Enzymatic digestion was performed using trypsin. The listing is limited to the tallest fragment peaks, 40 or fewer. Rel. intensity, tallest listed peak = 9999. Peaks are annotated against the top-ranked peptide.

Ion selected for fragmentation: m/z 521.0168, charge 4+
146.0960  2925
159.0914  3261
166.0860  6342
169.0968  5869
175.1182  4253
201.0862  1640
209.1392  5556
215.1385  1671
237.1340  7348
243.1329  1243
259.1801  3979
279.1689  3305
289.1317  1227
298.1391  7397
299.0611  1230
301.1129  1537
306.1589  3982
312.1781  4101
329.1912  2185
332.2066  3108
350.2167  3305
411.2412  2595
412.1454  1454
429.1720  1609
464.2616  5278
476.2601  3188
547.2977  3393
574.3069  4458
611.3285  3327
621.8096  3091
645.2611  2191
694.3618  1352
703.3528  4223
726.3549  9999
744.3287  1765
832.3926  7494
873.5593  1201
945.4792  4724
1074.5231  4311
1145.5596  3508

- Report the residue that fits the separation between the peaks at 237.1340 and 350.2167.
  The match is leucine or isoleucine (L/I): gap 113.0827, residue mass 113.0841.

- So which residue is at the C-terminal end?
  Residue: arginine (R).

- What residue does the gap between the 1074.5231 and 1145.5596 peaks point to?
  The separation is 71.0365, consistent with alanine (A) at residue mass 71.0371.

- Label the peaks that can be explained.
  y1+ 175.1182
y2+ 312.1781
y3+ 411.2412
y4+ 574.3069
y5+ 703.3528
y6+ 832.3926
y7+ 945.4792
y8+ 1074.5231
y9+ 1145.5596
y10++ 621.8096
b2+ 237.1340
b3+ 350.2167
b4+ 464.2616
b5+ 611.3285
b6+ 726.3549
b3-H2O+ 332.2066
a2+ 209.1392
int(PA) 169.0968
int(AE) 201.0862
int(EI-CO) 215.1385
int(EI) 243.1329
int(PAE) 298.1391

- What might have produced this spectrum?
  HVINFDLPAEIEEYVHR (0.99)